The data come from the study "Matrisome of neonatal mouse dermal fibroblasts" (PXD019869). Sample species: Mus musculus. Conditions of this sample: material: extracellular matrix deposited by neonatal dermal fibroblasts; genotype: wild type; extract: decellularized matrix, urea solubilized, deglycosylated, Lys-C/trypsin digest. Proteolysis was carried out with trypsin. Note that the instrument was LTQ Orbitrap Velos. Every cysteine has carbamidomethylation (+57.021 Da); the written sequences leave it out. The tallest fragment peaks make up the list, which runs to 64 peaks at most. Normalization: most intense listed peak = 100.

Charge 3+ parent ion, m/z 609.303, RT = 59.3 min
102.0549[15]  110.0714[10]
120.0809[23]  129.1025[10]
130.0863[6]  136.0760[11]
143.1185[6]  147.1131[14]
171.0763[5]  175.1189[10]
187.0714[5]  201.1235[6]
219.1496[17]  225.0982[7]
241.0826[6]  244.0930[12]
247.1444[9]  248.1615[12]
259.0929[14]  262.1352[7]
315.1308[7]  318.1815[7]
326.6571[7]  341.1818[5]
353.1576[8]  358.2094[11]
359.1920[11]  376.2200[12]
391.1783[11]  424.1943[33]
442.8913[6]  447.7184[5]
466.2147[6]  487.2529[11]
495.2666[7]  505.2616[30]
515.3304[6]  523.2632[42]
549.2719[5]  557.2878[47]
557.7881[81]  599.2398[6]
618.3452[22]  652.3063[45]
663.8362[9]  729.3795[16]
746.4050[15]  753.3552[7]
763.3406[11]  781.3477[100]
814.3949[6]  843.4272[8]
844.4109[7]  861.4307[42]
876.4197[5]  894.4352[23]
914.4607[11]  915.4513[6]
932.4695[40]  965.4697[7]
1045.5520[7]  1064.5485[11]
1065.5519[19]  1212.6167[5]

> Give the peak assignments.
147.1131 [y1], 248.1615 [y2], 376.2200 [y3], 505.2616 [y4], 618.3452 [y5], 746.4050 [y6], 861.4307 [y7], 932.4695 [y8], 1045.5520 [y9], 225.0982 [b2], 353.1576 [b3], 424.1943 [b4], 523.2632 [b5], 262.1352 [b5^2], 652.3063 [b6], 326.6571 [b6^2], 781.3477 [b7], 391.1783 [b7^2], 894.4352 [b8], 447.7184 [b8^2], 965.4697 [b9], 129.1025 [y1-18], 130.0863 [y1-17], 358.2094 [y3-18], 359.1920 [y3-17], 487.2529 [y4-18], 729.3795 [y6-17], 843.4272 [y7-18], 844.4109 [y7-17], 914.4607 [y8-18], 915.4513 [y8-17], 763.3406 [b7-18], 876.4197 [b8-18], 495.2666 [a5], 753.3552 [a7], 187.0714 [internal AD], 241.0826 [internal EE-18], 244.0930 [internal DQ], 259.0929 [internal EE], 315.1308 [internal ADQ], 102.0549 [immonium E], 110.0714 [immonium H]

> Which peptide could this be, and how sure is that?
HSQAVEELADQLEQTK (firm, 99%)

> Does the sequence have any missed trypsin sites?
Count: 0.

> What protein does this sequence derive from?
Myosin-9 (Myh9, Q8VDD5), residues 1194 to 1209.